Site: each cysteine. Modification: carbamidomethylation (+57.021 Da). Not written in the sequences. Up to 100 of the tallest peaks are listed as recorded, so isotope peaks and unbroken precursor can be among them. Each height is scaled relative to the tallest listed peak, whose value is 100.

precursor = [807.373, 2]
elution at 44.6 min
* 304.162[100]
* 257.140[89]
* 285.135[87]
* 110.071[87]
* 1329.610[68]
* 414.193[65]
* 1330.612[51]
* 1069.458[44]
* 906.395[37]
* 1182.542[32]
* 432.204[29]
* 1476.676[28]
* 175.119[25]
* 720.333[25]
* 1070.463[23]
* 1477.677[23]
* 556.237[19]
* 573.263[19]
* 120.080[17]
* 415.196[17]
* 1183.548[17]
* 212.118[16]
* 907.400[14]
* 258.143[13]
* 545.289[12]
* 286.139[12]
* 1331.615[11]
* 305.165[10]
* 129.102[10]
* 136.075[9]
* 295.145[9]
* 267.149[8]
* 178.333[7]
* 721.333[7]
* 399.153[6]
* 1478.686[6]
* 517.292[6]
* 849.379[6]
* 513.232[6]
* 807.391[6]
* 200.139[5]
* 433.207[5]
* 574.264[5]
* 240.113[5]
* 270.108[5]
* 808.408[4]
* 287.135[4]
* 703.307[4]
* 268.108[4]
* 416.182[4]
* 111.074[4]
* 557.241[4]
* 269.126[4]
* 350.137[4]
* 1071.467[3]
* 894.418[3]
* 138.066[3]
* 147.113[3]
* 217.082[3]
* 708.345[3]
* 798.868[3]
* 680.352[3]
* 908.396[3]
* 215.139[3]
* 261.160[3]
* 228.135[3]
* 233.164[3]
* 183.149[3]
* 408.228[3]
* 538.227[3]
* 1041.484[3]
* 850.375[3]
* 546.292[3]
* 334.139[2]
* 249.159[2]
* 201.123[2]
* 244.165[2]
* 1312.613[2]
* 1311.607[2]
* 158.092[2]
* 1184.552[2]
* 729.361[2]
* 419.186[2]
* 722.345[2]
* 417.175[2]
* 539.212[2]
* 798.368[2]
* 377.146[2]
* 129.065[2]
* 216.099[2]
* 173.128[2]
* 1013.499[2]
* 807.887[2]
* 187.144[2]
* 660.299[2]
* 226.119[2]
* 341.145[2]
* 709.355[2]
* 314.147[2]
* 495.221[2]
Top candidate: HFFLYGEFPGDER
Confidence in the match: 99%
Alternatives: n/a
Modified residues: none | Monoisotopic mass: 1612.7310 Da | Intensity explained: 90% | Backbone bonds with an ion: 11 of 12 | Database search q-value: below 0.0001 | Protein's organism: Homo sapiens | Precursor neutral mass: 1612.731 Da | Stretches of unproven order: P9-G10
Peak identities:
| m/z | ion |
|---|---|
| 110.071 | imm(H) |
| 111.074 | imm(H) 13C |
| 120.080 | imm(F) |
| 136.075 | imm(Y) |
| 158.092 | y1-NH3 |
| 175.119 | y1 |
| 233.164 | FL-CO internal |
| 257.140 | a2 |
| 258.143 | a2 13C |
| 261.160 | FL internal |
| 267.149 | FF-CO internal |
| 270.108 | PGD internal |
| 285.135 | b2 |
| 286.139 | b2 13C |
| 287.135 | y2-NH3 |
| 295.145 | FF internal |
| 304.162 | y2 |
| 305.165 | y2 13C |
| 334.139 | GEF internal |
| 350.137 | YGE internal |
| 399.153 | PGDE internal |
| 408.228 | FFL internal |
| 414.193 | b3-H2O |
| 415.196 | b3-H2O 13C |
| 416.182 | y7-H2O^2 |
| 417.175 | FPGD internal |
| 419.186 | y3 |
| 432.204 | b3 |
| 433.207 | b3 13C |
| 517.292 | a4 |
| 545.289 | b4 |
| 546.292 | b4 13C |
| 556.237 | y5-NH3 |
| 557.241 | y5-NH3 13C |
| 573.263 | y5 |
| 574.264 | y5 13C |
| 680.352 | a5 |
| 703.307 | y6-NH3 |
| 708.345 | b5 |
| 720.333 | y6 |
| 721.333 | y6 13C |
| 798.368 | prec-H2O^2 |
| 798.868 | prec-NH3^2 |
| 849.379 | y7 |
| 850.375 | y7 13C |
| 894.418 | b7 |
| 906.395 | y8 |
| 907.400 | y8 13C |
| 908.396 | y8 13C2 |
| 1041.484 | b8 |
| 1069.458 | y9 |
| 1070.463 | y9 13C |
| 1071.467 | y9 13C2 |
| 1182.542 | y10 |
| 1183.548 | y10 13C |
| 1184.552 | y10 13C2 |
| 1311.607 | y11-H2O |
| 1312.613 | y11-H2O 13C |
| 1329.610 | y11 |
| 1330.612 | y11 13C |
| 1331.615 | y11 13C2 |
| 1476.676 | y12 |
| 1477.677 | y12 13C |
| 1478.686 | y12 13C2 |

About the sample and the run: The sample analysed here came from Homo sapiens. Conditions of this sample: strain: HEK293T; material: cells; genotype: control vector; treatment: control (empty vector); extract: anti-Flag immunoprecipitation. For digestion, trypsin was used. Acquired on Orbitrap Fusion Lumos with HCD.